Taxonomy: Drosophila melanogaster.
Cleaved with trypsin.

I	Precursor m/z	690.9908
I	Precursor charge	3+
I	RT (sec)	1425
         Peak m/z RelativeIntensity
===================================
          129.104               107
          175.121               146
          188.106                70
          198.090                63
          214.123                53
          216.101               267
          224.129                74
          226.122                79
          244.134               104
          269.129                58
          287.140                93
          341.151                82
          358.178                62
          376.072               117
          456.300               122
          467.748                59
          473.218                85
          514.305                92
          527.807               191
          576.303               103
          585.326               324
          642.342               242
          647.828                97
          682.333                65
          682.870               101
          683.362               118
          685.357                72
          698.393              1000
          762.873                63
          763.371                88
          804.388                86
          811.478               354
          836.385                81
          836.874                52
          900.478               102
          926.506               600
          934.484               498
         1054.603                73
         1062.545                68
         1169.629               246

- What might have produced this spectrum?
  NTAIM[+15.9949]SEM[+15.9949]VQPHDEPAIR
Reliability: confident, 99%

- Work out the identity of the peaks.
  m/z 175.121: y1
m/z 456.300: y4
m/z 934.484: y8
m/z 467.748: y8^2
m/z 1062.545: y9
m/z 762.873: y13^2
m/z 836.385: y14^2
m/z 216.101: b2
m/z 287.140: b3
m/z 804.388: y14-CH4SO^2
m/z 198.090: b2-H2O
m/z 269.129: b3-H2O
m/z 188.106: a2
m/z 763.371: y13^2 M+1

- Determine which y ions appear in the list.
  y1, y4, y8, y9, y13 and y14.

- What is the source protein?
  Nucleosome assembly protein NAP-1 (Nap1, Q24150), residues 156 to 173.

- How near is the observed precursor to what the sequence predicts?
  The calculated m/z is 690.9910, so the error is -0.2 ppm.

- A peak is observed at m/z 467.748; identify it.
  It is y8^2 at m/z 467.748: the last 8 residues (PHDEPAIR), charge 2+.